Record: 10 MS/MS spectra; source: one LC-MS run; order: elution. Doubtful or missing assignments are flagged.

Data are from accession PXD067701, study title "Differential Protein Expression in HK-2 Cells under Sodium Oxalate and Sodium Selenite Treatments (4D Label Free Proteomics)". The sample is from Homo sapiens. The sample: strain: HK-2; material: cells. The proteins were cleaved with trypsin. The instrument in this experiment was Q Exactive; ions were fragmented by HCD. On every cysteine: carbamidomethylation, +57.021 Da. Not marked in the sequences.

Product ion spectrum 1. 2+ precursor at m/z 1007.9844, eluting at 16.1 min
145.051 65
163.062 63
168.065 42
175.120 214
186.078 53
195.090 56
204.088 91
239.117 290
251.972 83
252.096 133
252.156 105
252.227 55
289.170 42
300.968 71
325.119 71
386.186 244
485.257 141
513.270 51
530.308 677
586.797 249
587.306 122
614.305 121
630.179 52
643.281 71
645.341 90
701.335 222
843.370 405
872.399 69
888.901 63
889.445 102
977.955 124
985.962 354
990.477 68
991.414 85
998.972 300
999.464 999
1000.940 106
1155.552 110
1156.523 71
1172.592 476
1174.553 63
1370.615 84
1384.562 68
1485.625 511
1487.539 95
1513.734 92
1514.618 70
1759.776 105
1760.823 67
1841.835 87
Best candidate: THFVEGGDAGNREDQINR (0.90)
Backbone bonds with an ion: 8 of 17; Order not fixed by the main ion series: T1-H2, G6-D8, A9-E13, Q15-N17
Labelled peaks: 175.120 = y1; 530.308 = y4; 645.341 = y5; 1172.592 = y10; 586.797 = y10^2; 701.335 = y13^2; 239.117 = b2; 386.186 = b3; 485.257 = b4; 614.305 = b5; 843.370 = b8; 1370.615 = b13; 1485.625 = b14; 1155.552 = y10-17; 998.972 = precursor-18^2; 999.464 = precursor-17^2

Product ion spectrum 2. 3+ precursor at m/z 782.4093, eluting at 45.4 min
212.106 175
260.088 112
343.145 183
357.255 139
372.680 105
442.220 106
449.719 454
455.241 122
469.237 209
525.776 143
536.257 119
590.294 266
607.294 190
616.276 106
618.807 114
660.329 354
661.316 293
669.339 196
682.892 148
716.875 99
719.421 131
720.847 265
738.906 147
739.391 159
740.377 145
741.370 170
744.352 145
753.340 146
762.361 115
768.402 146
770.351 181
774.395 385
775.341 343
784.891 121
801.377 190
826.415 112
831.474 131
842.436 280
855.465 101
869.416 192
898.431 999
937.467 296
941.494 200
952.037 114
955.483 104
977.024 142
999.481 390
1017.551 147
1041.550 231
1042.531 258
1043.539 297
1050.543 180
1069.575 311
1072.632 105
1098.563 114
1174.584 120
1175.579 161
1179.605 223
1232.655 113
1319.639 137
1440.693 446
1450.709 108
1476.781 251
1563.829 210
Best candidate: HSTGDTK[Carbamyl]VPFCLQSCVKPLK (0.30); or [Carbamyl]-HSTGDTKVPFCLQSCVKPLK (0.05)
The fragments leave the site open.
Labelled peaks for the first candidate: 357.255 = y3; 831.474 = y7; 1072.632 = y9; 1232.655 = y10; 1476.781 = y12; 738.906 = y12^2; 770.351 = b7; 869.416 = b8; 801.377 = b14^2

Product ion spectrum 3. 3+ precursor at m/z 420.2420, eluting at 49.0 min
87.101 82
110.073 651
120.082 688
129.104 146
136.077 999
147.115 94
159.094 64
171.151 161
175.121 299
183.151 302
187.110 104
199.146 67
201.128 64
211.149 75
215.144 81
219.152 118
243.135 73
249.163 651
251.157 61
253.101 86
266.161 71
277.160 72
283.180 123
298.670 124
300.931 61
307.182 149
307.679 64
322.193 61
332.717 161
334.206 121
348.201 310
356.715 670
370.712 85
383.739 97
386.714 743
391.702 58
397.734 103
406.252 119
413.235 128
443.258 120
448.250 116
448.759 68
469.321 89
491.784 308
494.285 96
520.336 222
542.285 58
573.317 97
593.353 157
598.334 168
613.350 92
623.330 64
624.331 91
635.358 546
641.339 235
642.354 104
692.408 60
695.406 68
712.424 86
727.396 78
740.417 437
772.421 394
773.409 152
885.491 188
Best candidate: IYPLHDVFVR (0.99)
Backbone bonds with an ion: 7 of 9; Order not fixed by the main ion series: V7-V9
Labelled peaks: 175.121 = y1; 520.336 = y4; 635.358 = y5; 772.421 = y6; 386.714 = y6^2; 443.258 = y7^2; 491.784 = y8^2; 573.317 = y9^2; 277.160 = b2; 249.163 = a2; 183.151 = int. PL-28; 211.149 = int. PL; 110.073 = immonium H; 120.082 = immonium F; 136.077 = immonium Y

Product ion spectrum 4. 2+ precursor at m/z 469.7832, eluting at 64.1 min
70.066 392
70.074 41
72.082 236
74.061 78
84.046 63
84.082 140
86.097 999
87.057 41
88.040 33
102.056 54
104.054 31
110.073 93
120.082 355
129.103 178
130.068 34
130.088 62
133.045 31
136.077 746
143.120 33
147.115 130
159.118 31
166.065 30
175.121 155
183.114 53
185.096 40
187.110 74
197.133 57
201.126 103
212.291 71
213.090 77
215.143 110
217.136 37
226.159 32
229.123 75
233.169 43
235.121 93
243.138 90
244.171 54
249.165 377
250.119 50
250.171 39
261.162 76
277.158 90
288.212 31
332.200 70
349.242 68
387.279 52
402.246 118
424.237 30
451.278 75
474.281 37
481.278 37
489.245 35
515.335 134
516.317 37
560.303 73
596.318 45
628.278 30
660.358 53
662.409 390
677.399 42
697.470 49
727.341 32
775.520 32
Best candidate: YIFLAVGR (0.90)
Backbone bonds with an ion: 4 of 7; Order not fixed by the main ion series: Y1-I2, A5-G7
Labelled peaks: 175.121 = y1; 402.246 = y4; 515.335 = y5; 662.409 = y6; 277.158 = b2; 424.237 = b3; 249.165 = a2; 233.169 = int. IF-28; 261.162 = int. IF; 332.200 = int. FLA; 72.082 = immonium V; 86.097 = immonium L/I; 120.082 = immonium F; 136.077 = immonium Y

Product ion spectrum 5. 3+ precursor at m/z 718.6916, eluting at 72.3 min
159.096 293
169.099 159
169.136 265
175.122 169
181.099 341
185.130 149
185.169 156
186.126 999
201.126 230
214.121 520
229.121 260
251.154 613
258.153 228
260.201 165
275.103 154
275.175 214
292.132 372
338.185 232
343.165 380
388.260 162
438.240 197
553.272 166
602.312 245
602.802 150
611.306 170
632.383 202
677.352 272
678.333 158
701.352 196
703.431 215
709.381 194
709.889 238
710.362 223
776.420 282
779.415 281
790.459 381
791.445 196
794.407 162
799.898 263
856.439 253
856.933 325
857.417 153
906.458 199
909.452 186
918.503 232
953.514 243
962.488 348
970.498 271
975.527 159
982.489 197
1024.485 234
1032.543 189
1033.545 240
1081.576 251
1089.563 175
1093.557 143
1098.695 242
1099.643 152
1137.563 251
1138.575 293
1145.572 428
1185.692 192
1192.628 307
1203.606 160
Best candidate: GEYGLASICNGGGGASAMLIQK (0.90)
Backbone bonds with an ion: 10 of 21; Order not fixed by the main ion series: G1-C9, G14-A15, M18-L19, Q21-K22
Labelled peaks: 275.175 = y2; 388.260 = y3; 632.383 = y5; 703.431 = y6; 790.459 = y7; 918.503 = y9; 975.527 = y10; 1032.543 = y11; 1089.563 = y12; 1203.606 = y13; 602.312 = y13^2; 1033.545 = y11+i

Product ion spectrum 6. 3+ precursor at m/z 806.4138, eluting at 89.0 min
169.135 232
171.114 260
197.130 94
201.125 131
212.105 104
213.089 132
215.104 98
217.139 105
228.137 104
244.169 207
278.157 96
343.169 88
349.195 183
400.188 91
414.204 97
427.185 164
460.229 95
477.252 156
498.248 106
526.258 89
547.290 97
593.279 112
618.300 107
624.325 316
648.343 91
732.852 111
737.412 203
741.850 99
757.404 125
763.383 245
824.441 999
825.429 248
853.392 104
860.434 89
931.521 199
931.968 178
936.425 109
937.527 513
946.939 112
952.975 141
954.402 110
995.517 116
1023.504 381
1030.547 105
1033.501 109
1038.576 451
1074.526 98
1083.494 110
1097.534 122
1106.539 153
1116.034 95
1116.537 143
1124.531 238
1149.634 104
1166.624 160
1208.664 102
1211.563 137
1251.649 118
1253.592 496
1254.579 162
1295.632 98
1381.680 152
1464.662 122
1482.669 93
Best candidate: no confident match

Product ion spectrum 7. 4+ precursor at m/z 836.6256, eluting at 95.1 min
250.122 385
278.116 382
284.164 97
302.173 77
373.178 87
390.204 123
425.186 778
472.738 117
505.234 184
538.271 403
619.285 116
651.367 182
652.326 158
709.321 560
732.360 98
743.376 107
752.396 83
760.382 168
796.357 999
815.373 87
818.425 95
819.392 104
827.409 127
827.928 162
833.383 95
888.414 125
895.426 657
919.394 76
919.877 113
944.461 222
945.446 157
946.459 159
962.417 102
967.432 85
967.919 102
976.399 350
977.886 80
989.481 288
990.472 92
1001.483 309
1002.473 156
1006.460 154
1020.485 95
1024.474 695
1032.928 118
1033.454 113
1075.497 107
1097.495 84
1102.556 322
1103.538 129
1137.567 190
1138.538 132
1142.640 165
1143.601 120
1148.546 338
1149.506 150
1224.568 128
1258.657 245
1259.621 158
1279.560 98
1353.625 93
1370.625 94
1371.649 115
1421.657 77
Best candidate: FPNSLDQTDMHGDSEYNIMFGPDICGPGTK (0.90)
Backbone bonds with an ion: 9 of 29; Order not fixed by the main ion series: F1-M10, H11-Y16, P22-D23, C25-K30
Labelled peaks: 619.285 = y6; 732.360 = y7; 944.461 = y9; 472.738 = y9^2; 1001.483 = y10; 1148.546 = y11; 1279.560 = y12; 1149.506 = b10; 919.394 = b16^2; 976.399 = b17^2; 1032.928 = b18^2

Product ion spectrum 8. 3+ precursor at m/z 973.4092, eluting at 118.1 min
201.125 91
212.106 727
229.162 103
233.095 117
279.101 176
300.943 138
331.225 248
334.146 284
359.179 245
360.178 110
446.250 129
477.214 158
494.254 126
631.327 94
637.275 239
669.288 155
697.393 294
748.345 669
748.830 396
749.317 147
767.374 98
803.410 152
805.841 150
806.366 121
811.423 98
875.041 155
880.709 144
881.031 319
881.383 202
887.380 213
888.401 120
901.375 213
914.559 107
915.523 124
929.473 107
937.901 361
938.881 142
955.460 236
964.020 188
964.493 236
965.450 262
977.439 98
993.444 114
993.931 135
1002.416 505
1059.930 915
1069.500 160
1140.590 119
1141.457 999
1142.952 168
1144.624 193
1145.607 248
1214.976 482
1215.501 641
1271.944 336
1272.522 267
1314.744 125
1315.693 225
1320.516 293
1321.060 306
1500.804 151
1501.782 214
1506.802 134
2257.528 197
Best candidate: YDPNFYDETYDYGGFTMMFDDRR (0.90)
Backbone bonds with an ion: 10 of 22; Order not fixed by the main ion series: Y1-D2, P3-N4, D11-D20
Labelled peaks: 331.225 = y2; 446.250 = y3; 805.841 = y13^2; 887.380 = y14^2; 937.901 = y15^2; 1002.416 = y16^2; 1059.930 = y17^2; 1141.457 = y18^2; 1214.976 = y19^2; 279.101 = b2

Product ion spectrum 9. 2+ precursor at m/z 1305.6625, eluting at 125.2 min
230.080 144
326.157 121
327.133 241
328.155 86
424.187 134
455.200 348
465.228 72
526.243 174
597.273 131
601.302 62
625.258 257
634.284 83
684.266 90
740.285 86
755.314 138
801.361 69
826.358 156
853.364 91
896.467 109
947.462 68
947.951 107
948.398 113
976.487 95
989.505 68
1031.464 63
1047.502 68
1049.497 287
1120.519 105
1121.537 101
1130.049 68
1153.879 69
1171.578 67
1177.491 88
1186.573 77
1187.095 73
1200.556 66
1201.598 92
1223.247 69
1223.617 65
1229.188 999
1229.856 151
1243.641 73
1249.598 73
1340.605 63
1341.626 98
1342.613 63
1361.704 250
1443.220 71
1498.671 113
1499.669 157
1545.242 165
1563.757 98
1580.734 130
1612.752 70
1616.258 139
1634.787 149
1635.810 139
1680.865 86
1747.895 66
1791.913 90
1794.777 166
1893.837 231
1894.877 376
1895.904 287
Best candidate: GHN[Ammonia-loss]GWVTQIATTPQFPDMILSASR (0.30)
Labelled peaks: 989.505 = y9; 1361.704 = y12; 1563.757 = y14; 1747.895 = y16; 634.284 = b6; 1047.502 = b10; 1249.598 = b12

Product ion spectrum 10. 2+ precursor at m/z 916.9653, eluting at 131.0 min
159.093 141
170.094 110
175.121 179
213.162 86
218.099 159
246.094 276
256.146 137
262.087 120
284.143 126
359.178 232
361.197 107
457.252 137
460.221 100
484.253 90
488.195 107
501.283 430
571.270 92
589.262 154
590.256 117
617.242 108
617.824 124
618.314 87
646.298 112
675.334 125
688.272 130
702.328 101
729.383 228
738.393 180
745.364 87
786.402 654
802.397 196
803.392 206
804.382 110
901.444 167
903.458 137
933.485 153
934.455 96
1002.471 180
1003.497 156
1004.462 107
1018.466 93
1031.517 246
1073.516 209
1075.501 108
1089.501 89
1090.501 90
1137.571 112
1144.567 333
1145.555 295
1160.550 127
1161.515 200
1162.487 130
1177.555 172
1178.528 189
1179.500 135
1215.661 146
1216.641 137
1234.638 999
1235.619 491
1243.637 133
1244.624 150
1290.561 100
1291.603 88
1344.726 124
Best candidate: LDSPWPGFFTLDGQPR (0.85)
Backbone bonds with an ion: 6 of 15; Order not fixed by the main ion series: L1-W5, G7-F8, T10-D12, G13-P15
Labelled peaks: 175.121 = y1; 457.252 = y4; 786.402 = y7; 933.485 = y8; 1137.571 = y10; 1234.638 = y11; 617.824 = y11^2; 1216.641 = y11-18; 702.328 = y12-17^2; 1243.637 = b11-18; 159.093 = immonium W